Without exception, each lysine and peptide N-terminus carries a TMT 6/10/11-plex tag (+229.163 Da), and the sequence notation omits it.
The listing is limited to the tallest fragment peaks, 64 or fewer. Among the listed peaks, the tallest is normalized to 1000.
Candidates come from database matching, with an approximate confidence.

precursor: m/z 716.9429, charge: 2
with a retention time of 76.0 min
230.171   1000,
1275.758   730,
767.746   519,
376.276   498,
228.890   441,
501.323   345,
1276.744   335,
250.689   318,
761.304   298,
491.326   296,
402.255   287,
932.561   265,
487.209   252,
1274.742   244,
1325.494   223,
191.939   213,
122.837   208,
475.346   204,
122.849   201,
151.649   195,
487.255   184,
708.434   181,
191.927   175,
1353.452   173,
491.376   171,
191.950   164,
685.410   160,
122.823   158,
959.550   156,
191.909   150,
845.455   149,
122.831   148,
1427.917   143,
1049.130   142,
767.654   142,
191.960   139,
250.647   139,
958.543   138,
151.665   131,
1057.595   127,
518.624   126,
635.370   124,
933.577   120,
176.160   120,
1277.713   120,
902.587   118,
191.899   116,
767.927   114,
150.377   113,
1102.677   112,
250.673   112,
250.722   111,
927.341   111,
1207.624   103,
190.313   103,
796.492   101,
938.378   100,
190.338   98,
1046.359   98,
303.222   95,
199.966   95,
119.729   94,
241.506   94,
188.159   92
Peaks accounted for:
376.276	y1 +K
475.346	y2 +V
932.561	y6
1102.677	y8 +AV
402.255	b2 +TA
501.323	b3 +V
845.455	b6 +SEQ
958.543	b7 +L
303.222	a1
708.434	p-NH3++
230.171	cleaved tag
959.550	b7 iso1
Likeliest peptide: TAVSEQLVK - firm, 99%
Modifications: only the fixed ones; Monoisotopic mass: 1431.8703 Da; Intensity explained: 27%; Cleavages seen: 6 of 8; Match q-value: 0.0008; Taxon: Lacticaseibacillus rhamnosus; Precursor neutral mass: 1431.871 Da

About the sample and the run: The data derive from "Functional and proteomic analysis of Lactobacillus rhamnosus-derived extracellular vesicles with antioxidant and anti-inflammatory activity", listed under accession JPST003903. This one is from Lacticaseibacillus rhamnosus. Sample conditions: strain: BS-Pro-8 (KCTC 15876BP); material: bacterial vesicles (extracellular vesicles and cell-derived vesicles, pooled); method: TMT 6-plex, nano-LC C18, Orbitrap Exploris 480; tmt channels: extracellular vesicles and cell-derived vesicles. The peptides come from proteins digested with trypsin. Acquired with HCD fragmentation.